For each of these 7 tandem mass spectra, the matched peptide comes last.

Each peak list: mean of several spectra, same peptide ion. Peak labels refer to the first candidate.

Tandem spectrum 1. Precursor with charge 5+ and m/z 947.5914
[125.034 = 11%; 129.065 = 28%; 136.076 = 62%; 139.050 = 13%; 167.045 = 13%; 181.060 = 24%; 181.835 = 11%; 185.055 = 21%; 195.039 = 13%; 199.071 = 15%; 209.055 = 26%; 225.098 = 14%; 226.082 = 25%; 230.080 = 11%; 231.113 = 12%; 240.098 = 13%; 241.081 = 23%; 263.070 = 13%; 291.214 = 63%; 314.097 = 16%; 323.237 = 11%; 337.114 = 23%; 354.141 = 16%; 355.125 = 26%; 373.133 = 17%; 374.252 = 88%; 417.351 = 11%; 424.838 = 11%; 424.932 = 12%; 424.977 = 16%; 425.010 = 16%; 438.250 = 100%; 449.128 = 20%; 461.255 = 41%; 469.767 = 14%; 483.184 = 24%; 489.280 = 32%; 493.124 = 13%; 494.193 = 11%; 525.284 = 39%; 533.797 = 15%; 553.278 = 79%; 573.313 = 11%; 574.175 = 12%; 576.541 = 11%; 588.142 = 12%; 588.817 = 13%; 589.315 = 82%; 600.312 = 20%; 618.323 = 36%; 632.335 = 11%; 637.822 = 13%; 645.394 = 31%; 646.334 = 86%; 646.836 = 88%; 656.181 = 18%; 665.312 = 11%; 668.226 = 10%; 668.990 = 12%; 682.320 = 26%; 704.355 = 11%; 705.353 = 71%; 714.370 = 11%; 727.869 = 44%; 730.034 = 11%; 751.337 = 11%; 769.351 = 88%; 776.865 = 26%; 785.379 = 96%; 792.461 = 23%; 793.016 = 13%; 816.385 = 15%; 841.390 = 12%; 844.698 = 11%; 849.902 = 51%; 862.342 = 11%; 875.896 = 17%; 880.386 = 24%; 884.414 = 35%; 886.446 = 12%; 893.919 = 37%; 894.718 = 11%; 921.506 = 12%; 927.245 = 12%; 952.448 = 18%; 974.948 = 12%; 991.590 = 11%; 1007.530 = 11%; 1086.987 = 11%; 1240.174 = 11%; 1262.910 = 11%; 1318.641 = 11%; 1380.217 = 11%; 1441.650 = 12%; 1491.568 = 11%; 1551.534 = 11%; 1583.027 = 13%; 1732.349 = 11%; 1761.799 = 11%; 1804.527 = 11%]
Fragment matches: 136.076 [imm(Y)], 230.080 [int ND], 263.070 [int M[Oxidation]D], 291.214 [y1], 355.125 [int NEE-H2O], 373.133 [int NEE], 374.252 [y2-CH4SO], 438.250 [y2], 461.255 [b5^2], 489.280 [y3-CH4SO], 493.124 [int M[Oxidation]DDD], 525.284 [b6^2], 553.278 [y3], 589.315 [b7^2], 618.323 [y4-CH4SO], 637.822 [b8-NH3^2], 645.394 [b3], 646.334 [b8^2], 646.836 [b8^2 M+1], 682.320 [y4], 705.353 [y5-CH4SO], 727.869 [b9^2], 769.351 [y5], 776.865 [b10-NH3^2], 785.379 [b10^2], 792.461 [b4], 841.390 [b11-NH3^2], 849.902 [b11^2], 884.414 [b12-H2O^2], 921.506 [b5], 974.948 [b13^2]
Proposed sequence: [iTRAQ4plex]-NNK[iTRAQ4plex]FEQQNYDESYM[Oxidation]DDDYEQNEEFNDNNQSEDM[Oxidation]K[iTRAQ4plex]
ID confidence: confident, 99%
Could also be: none in contention

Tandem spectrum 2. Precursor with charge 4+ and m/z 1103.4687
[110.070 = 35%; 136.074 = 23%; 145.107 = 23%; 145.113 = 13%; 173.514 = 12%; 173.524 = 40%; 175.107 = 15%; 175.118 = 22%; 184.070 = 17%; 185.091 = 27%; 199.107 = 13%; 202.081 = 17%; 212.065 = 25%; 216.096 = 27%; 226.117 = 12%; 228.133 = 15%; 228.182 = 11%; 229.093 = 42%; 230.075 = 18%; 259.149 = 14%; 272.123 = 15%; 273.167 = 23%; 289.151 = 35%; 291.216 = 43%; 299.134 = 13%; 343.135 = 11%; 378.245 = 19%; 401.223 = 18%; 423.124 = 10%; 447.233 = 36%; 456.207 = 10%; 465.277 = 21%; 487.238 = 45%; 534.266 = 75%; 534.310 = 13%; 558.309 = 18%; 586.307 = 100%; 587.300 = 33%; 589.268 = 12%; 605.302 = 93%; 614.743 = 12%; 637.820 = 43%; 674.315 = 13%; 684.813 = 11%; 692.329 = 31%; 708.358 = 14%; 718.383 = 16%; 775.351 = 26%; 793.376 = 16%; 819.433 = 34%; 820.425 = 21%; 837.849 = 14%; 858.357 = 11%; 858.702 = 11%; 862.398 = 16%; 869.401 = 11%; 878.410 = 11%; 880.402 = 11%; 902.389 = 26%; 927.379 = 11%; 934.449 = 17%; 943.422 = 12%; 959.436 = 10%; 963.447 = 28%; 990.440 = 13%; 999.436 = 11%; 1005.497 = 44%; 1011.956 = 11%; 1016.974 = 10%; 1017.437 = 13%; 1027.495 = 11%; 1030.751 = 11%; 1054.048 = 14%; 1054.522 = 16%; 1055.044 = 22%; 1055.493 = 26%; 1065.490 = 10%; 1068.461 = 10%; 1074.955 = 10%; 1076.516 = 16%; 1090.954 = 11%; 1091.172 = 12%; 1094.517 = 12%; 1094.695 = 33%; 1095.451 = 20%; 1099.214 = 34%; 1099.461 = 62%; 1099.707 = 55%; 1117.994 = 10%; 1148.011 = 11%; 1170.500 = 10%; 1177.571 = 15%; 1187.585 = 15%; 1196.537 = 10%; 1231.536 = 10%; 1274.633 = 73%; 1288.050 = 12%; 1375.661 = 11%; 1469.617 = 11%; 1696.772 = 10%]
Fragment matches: 110.070 [imm(H)], 136.074 [imm(Y)], 145.107 [tag ion], 273.167 [b1], 289.151 [y4-NH3^2], 291.216 [y1], 378.245 [y2], 401.223 [b2], 465.277 [y3], 708.358 [y5], 858.702 [y18^3], 869.401 [y12-NH3^2], 902.389 [b6], 934.449 [y13-H2O^2], 943.422 [y13^2], 999.436 [b7-NH3], 1011.956 [y14^2], 1076.516 [y8-H2O], 1094.517 [y8], 1099.214 [precursor-NH3^4], 1099.461 [precursor-NH3^4 M+1], 1099.707 [precursor-NH3^4 M+2], 1170.500 [y26^3], 1469.617 [y21^2]
Proposed sequence: [iTRAQ4plex]-QQDEEQNNDDINSYNYC[Carbamidomethyl]NHMC[Carbamidomethyl]NNK[iTRAQ4plex]EQENESSK[iTRAQ4plex]
ID confidence: probable, 90%
Could also be: none in contention

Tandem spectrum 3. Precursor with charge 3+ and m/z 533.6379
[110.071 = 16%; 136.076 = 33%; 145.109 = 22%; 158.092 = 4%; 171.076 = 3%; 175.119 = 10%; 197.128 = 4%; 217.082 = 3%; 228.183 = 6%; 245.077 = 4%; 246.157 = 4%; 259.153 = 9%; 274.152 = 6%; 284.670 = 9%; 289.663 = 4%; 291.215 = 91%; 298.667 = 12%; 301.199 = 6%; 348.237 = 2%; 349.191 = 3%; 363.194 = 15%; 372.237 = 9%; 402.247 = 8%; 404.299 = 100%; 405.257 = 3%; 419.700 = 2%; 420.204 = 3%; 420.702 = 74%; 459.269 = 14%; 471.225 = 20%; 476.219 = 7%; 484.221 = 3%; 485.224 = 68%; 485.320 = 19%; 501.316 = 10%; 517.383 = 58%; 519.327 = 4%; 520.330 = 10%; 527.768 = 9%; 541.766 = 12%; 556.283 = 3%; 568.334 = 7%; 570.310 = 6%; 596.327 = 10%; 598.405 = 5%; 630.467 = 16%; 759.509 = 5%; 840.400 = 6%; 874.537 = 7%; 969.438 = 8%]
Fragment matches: 110.071 [imm(H)], 145.109 [tag ion], 217.082 [int ED-CO], 245.077 [int ED], 259.153 [b1], 289.663 [b4-H2O^2], 291.215 [y1], 298.667 [b4^2], 372.237 [b2], 404.299 [y2], 420.702 [b6^2], 459.269 [b3], 476.219 [b7-H2O^2], 485.224 [b7^2], 517.383 [y3], 541.766 [b8^2], 568.334 [a4], 596.327 [b4], 630.467 [y4], 759.509 [y5], 840.400 [b6], 874.537 [y6], 969.438 [b7]
Proposed sequence: [iTRAQ4plex]-NISHEDEIILK[iTRAQ4plex]
ID confidence: confident, 99%
Could also be: none in contention

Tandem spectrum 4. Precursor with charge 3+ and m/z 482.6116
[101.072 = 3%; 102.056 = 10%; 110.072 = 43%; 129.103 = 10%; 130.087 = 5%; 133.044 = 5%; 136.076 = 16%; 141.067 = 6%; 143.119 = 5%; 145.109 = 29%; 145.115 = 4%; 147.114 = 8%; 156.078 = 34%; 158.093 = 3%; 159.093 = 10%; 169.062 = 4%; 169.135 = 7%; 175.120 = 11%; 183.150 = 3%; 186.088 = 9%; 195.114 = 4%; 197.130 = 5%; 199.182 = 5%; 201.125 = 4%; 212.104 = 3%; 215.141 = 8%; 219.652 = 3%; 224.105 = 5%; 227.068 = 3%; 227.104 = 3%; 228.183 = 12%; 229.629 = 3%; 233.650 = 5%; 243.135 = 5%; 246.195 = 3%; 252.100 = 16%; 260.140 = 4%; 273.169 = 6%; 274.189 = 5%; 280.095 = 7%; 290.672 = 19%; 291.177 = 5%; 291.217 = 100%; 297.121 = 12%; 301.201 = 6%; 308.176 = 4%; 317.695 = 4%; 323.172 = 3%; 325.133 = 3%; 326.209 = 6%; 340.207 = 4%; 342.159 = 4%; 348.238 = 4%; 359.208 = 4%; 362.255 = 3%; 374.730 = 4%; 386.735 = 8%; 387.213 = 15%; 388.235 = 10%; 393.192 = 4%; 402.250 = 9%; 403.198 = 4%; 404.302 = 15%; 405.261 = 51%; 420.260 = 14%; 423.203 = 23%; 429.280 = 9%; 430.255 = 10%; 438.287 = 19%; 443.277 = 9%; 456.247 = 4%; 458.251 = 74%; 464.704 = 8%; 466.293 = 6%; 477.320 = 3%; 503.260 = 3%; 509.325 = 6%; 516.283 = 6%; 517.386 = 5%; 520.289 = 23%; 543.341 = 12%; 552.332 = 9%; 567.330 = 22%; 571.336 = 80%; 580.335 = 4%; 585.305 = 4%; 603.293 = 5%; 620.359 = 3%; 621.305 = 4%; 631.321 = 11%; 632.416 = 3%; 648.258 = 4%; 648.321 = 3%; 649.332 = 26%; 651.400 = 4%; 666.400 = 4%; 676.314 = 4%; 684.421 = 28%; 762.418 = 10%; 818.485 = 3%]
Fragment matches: 101.072 [imm(Q)], 102.056 [imm(E)], 145.109 [tag ion], 158.093 [int NA-CO], 186.088 [int NA], 215.141 [int IE-CO], 243.135 [int IE], 273.169 [b1], 274.189 [y1-NH3], 291.217 [y1], 387.213 [b2], 388.235 [y2-NH3], 405.261 [y2], 430.255 [a3], 458.251 [b3], 503.260 [y3-NH3], 520.289 [y3], 543.341 [a4], 571.336 [b4], 631.321 [y4-H2O], 649.332 [y4], 684.421 [b5], 762.418 [y5]
Proposed sequence: [iTRAQ4plex]-QNALIIEDNK[iTRAQ4plex]
ID confidence: confident, 99%
Could also be: none in contention

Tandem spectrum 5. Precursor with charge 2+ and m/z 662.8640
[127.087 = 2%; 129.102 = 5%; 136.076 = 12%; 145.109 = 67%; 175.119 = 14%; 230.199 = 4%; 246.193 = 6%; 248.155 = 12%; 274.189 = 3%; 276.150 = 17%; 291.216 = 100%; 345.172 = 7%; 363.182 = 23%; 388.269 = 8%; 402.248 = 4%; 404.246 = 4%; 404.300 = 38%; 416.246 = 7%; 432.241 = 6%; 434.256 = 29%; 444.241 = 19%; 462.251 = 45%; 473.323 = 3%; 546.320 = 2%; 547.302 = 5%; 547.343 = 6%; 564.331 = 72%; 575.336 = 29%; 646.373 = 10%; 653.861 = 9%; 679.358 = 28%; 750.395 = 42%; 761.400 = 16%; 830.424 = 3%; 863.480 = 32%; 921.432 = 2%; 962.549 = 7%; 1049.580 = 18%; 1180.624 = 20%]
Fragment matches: 145.109 [tag ion], 248.155 [a1], 274.189 [y1-NH3], 276.150 [b1], 291.216 [y1], 345.172 [b2-H2O], 363.182 [b2], 404.300 [y2], 432.241 [y6^2], 434.256 [a3], 444.241 [b3-H2O], 462.251 [b3], 546.320 [y3-H2O], 547.302 [y3-NH3], 547.343 [a4], 564.331 [y3], 575.336 [b4], 646.373 [b5], 653.861 [precursor-H2O^2], 679.358 [y4], 750.395 [y5], 761.400 [b6], 863.480 [y6], 921.432 [b7], 962.549 [y7], 1049.580 [y8]
Proposed sequence: [iTRAQ4plex]-MSVLADC[Carbamidomethyl]LK[iTRAQ4plex]
ID confidence: confident, 99%
Could also be: none in contention

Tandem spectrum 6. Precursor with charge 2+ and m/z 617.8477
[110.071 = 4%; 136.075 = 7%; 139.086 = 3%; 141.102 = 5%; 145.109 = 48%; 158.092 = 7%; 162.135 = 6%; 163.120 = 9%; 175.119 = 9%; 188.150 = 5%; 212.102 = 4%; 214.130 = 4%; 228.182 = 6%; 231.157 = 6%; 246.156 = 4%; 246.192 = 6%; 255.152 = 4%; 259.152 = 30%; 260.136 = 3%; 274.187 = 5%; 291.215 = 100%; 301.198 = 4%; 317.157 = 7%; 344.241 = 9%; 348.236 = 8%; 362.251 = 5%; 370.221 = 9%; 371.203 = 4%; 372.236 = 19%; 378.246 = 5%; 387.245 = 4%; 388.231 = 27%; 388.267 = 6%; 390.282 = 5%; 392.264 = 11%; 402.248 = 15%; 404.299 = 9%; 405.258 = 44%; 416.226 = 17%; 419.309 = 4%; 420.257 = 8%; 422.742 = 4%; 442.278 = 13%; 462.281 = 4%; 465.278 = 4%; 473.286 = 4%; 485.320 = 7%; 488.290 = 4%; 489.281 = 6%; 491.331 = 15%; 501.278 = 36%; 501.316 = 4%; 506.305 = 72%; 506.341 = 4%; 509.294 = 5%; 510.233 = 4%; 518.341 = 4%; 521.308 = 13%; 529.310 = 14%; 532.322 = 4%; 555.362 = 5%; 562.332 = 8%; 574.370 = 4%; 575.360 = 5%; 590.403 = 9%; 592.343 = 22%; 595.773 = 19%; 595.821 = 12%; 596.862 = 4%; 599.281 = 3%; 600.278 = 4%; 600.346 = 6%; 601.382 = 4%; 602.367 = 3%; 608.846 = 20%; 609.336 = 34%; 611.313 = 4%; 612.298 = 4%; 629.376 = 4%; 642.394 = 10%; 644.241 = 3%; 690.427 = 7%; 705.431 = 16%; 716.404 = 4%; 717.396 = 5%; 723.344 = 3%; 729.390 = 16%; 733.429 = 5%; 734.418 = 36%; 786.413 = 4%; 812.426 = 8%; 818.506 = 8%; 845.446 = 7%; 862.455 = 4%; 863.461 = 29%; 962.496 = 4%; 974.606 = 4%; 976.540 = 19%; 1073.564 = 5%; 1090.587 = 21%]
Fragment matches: 145.109 [tag ion], 231.157 [a1], 259.152 [b1], 274.187 [y1-NH3], 291.215 [y1], 344.241 [a2], 372.236 [b2], 387.245 [y2-H2O], 388.231 [y2-NH3], 405.258 [y2], 473.286 [a3], 488.290 [y3-H2O], 489.281 [y3-NH3], 501.278 [b3], 506.305 [y3], 599.281 [b4-NH3], 601.382 [y4-H2O], 602.367 [y4-NH3], 608.846 [precursor-H2O^2], 609.336 [precursor-NH3^2], 716.404 [y5-H2O], 717.396 [y5-NH3], 729.390 [b5], 734.418 [y5], 812.426 [b6-H2O], 845.446 [y6-H2O], 863.461 [y6], 976.540 [y7]
Proposed sequence: [iTRAQ4plex]-NIEDITNK[iTRAQ4plex]
ID confidence: confident, 99%
Could also be: none in contention

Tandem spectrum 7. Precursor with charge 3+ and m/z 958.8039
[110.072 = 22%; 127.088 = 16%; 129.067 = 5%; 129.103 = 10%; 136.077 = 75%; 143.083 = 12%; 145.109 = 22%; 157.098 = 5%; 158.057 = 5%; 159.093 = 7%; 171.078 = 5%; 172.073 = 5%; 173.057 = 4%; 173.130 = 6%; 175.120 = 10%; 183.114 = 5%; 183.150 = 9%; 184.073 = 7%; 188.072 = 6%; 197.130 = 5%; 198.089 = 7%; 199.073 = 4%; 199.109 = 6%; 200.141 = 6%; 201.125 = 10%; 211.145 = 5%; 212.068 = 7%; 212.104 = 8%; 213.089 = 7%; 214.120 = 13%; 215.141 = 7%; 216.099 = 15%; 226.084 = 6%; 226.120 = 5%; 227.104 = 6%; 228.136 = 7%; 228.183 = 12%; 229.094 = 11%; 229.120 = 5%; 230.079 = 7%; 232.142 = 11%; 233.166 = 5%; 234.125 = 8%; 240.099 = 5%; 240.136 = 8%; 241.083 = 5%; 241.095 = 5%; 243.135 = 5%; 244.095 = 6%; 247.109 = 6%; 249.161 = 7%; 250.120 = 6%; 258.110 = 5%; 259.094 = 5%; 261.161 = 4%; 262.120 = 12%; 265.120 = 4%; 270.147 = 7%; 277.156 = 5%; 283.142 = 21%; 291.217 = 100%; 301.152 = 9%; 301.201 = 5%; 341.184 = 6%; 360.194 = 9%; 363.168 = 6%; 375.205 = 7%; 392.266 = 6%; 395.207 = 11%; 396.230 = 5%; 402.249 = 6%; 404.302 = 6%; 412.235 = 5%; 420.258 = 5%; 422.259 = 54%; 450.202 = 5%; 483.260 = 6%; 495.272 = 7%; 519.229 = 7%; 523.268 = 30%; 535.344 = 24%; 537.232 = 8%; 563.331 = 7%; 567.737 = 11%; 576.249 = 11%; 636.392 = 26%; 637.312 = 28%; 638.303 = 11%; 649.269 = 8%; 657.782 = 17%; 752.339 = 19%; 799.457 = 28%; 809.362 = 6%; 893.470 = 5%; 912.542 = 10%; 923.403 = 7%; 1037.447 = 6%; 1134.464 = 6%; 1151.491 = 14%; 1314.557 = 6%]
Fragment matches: 136.077 [imm(Y)], 145.109 [tag ion], 232.142 [b1], 291.217 [y1], 363.168 [int TNF], 375.205 [int NFI], 395.207 [b2], 422.259 [y2], 450.202 [int STNF], 495.272 [a3], 523.268 [b3], 535.344 [y3], 636.392 [y4], 637.312 [b4], 799.457 [y5], 912.542 [y6]
Proposed sequence: [iTRAQ4plex]-SYQNNGNNNYISSTNFIYTLMK[iTRAQ4plex]
ID confidence: probable, 90%
Could also be: none in contention

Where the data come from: The sample under study is from Plasmodium falciparum. Fragmented by HCD.